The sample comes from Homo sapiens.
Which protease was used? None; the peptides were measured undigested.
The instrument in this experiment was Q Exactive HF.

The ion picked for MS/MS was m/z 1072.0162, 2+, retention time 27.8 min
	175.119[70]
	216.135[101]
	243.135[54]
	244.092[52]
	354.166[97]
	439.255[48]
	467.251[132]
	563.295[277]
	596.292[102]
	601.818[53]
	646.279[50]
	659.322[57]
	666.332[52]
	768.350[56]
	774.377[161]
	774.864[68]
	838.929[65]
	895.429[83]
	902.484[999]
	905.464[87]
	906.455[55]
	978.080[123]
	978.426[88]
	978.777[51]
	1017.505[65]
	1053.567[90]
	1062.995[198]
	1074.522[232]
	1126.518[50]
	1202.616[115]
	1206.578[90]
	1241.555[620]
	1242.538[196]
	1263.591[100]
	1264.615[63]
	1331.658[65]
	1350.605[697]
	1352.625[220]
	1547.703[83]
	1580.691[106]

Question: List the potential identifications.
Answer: (-17.03)-QEILESEEKGDPNKPSGFR
Estimated confidence: 99%
Could also be: none found

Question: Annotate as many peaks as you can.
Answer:
175.119	y1
243.135	EI internal
354.166	b3
439.255	a4
467.251	b4
563.295	y5
596.292	b5
601.818	y11²⁺
666.332	y12²⁺
774.377	y14²⁺
895.429	y16²⁺
902.484	y8
1017.505	y9
1062.995	precursor-H2O²⁺
1074.522	y10
1126.518	b10
1202.616	y11
1241.555	b11
1242.538	b11+i
1331.658	y12
1547.703	y14

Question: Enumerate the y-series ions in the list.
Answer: y1, y5, y8, y9, y10, y11, y12, y14 and y16.

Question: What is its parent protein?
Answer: PDZ and LIM domain protein 1 (PDLIM1, O00151), residues 220 to 238.

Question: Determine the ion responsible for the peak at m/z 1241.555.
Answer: At m/z 1241.555 the ion is b11, which denotes the first 11 residues (QEILESEEKGD), charge 1+.

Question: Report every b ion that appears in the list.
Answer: b3, b4, b5, b10 and b11.